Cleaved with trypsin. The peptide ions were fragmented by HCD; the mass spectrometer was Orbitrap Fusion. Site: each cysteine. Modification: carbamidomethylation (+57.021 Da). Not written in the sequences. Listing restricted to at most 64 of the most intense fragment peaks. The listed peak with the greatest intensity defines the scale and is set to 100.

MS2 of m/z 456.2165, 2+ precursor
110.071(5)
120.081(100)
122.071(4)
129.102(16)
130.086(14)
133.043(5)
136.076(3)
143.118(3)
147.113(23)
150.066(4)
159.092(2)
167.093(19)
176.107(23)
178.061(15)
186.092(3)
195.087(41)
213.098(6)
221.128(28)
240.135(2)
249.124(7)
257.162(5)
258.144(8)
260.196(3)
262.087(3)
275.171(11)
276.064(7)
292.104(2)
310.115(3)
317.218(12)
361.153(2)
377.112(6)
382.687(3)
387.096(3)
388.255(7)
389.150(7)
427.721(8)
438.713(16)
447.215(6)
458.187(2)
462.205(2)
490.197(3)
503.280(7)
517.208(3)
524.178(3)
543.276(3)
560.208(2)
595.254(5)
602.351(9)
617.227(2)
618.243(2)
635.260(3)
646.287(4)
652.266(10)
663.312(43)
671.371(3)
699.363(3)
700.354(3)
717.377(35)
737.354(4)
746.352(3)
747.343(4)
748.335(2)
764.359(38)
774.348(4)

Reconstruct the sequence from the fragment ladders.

Precursor: m/z 456.2165; charge: 2+; neutral mass: 910.418 Da.

Take water plus a proton (19.018) as the start and read the y series from the C-terminus:
y1 147.113: +128.095 = K
y2 275.171: +128.058 = Q
y3 388.255: +113.084 = L/I
y4 503.280: +115.025 = D
y5 663.312: +160.032 = C(+57.02)
y6 764.359: +101.047 = T
Taking the last y ion from MH+ leaves 147.07 = F

b series | from N-terminus | start H+ (1.007):
b2 249.124: +248.117 = a mass that would fit F + T
b4 524.178: +275.054 = a mass that would fit C(+57.02) + D
Gap from the last b ion to MH+ - H2O: 369.24 = residues left unassigned

This spectrum was matched to FTCDIQK, which has a computed mass of 910.422 Da. These steps cannot tell L from I.

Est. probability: 0.99
Fragment assignments: 120.081 immonium F | 129.102 y1-H2O | 130.086 y1-NH3 | 133.043 immonium C(cam) | 147.113 y1 | 221.128 a2 | 249.124 b2 | 257.162 y2-H2O | 258.144 y2-NH3 | 262.087 int(TC) | 275.171 y2 | 276.064 int(CD) | 377.112 int(TCD) | 382.687 y6(2+) | 388.255 y3 | 389.150 int(CDI) | 447.215 parent-H2O(2+) | 490.197 int(TCDI) | 503.280 y4 | 517.208 int(CDIQ) | 524.178 b4 | 646.287 y5-NH3 | 663.312 y5 | 746.352 y6-H2O | 764.359 y6